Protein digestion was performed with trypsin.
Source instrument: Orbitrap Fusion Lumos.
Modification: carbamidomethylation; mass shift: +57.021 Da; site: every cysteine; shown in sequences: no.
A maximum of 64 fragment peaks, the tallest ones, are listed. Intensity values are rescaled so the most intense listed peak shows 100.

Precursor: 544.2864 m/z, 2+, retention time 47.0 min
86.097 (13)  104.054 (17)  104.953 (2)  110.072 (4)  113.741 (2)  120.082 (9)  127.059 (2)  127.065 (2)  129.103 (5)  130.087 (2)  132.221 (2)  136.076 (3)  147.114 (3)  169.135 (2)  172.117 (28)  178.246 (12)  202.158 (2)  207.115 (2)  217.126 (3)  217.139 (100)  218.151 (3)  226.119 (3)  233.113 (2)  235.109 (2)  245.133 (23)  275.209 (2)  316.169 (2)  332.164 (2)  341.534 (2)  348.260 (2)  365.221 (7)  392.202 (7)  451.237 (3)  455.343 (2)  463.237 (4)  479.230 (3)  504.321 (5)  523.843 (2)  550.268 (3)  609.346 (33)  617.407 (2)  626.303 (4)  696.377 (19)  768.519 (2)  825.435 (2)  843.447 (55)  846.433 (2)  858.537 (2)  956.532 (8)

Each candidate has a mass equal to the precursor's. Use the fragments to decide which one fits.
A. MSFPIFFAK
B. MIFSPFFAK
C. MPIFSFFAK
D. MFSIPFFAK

MIFSPFFAK, candidate B. Per candidate, the matched b and y ions number 4 for A, 10 for B, 4 for C and 6 for D.

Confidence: almost certain, 99%
Assigned peaks: 147.114 (y_1) | 218.151 (y_2) | 365.221 (y_3) | 609.346 (y_5) | 696.377 (y_6) | 843.447 (y_7) | 956.532 (y_8) | 245.133 (b_2) | 392.202 (b_3) | 479.230 (b_4) | 129.103 (y_1-H2O) | 130.087 (y_1-NH3) | 825.435 (y_7-H2O) | 217.139 (a_2) | 451.237 (a_4) | 207.115 (internal FS-CO) | 235.109 (internal FS) | 332.164 (internal FSP) | 463.237 (internal PFFA) | 86.097 (imm(L/I)) | 104.054 (imm(M)) | 120.082 (imm(F))